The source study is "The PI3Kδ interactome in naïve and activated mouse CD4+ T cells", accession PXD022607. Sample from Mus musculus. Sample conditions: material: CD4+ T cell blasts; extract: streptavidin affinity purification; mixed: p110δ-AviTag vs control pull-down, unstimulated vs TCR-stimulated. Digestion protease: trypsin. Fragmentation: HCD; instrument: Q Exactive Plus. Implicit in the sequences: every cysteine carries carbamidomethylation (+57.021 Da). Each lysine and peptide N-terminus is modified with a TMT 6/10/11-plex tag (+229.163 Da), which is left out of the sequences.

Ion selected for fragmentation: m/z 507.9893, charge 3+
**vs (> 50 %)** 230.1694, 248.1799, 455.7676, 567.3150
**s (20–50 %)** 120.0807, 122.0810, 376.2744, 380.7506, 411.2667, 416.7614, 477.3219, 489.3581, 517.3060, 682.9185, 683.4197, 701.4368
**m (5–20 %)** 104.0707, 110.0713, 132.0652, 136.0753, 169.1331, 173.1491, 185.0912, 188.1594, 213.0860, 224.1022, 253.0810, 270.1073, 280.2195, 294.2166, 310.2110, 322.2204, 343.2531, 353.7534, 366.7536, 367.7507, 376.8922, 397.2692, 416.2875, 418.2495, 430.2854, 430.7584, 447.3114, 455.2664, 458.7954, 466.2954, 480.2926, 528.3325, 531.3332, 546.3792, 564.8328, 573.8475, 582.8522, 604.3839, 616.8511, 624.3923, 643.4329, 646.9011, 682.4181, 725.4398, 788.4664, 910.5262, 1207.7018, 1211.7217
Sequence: KFSPDLK
Posterior probability: 99%
PTMs: only the fixed ones
Formula: C63[13C]12H123N12[15N]3O17
Calculated mass: 1520.9535 Da
Error: -4.9 ppm
Explained intensity: 31%
Backbone bonds with an ion: 6 of 6
Protein: Microprocessor complex subunit DGCR8 (Dgcr8, Q9EQM6)
Residues: 107-113
Observed mass: 1520.946 Da
Order taken from the database: none
Ions assigned: immonium F 120.0807, tag ion 230.1694, b1^2 294.2166, b2^2 367.7507, y1 376.2744, b3^2 411.2667, y2 489.3581, b5^2 517.3060, b6^2 573.8475, y3 604.3839, y4-18 683.4197, y4 701.4368, y5 788.4664